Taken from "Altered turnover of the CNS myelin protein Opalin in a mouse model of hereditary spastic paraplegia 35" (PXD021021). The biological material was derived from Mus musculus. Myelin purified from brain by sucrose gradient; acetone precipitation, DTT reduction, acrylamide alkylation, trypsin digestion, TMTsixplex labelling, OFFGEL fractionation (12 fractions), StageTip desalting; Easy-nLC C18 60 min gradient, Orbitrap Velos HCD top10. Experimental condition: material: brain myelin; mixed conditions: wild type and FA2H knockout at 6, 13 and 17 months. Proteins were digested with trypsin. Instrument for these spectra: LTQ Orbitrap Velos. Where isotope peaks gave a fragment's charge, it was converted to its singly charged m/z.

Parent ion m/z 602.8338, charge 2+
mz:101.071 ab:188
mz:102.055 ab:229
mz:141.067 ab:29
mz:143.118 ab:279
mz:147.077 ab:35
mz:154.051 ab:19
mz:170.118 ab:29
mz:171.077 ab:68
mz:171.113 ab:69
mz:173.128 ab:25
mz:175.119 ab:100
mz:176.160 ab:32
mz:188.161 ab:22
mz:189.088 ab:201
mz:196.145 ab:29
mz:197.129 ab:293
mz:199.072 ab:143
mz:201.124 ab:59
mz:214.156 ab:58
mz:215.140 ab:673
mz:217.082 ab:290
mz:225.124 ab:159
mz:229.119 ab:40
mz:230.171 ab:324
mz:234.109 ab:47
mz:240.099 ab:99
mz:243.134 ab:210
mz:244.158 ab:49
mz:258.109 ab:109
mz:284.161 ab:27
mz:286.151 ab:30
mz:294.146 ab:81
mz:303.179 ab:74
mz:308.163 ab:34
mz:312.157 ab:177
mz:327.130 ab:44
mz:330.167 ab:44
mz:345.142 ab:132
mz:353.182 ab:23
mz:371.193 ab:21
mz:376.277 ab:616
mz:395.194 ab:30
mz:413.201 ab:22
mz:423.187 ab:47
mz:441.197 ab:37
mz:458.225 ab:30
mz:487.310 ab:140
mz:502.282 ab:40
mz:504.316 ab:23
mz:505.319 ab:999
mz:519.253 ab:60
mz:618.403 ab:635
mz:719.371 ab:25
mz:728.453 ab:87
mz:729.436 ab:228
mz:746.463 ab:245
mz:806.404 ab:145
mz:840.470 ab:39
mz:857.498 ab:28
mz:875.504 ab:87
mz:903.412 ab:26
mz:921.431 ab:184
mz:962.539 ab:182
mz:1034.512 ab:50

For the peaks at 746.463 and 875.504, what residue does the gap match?
A residue mass of 129.043, that of glutamate (E), matches the observed gap of 129.041.

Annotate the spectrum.
376.277 → y1 +K(+229.16)
505.319 → y2 +E
618.403 → y3 +I
746.463 → y4 +Q
875.504 → y5 +E
962.539 → y6 +S
243.134 → b2 +EL
330.167 → b3 +S
487.310 → y2-H2O
728.453 → y4-H2O
729.436 → y4-NH3
857.498 → y5-H2O
225.124 → b2-H2O
312.157 → b3-H2O
441.197 → b4-H2O
102.055 → a1
215.140 → a2
173.128 → int. LS-CO
189.088 → int. SE-CO
199.072 → int. SE-H2O
201.124 → int. LS
217.082 → int. SE
240.099 → int. EQ-H2O
258.109 → int. EQ
327.130 → int. SEQ-H2O
345.142 → int. SEQ
353.182 → int. EQI-H2O
371.193 → int. EQI
458.225 → int. LSEQ
101.071 → Q immonium
230.171 → whole tag

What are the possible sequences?
ELSEQIEK(+229.16) [0.99]

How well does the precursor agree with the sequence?
Taking 602.8348 as the calculated m/z, the error equals -1.6 ppm.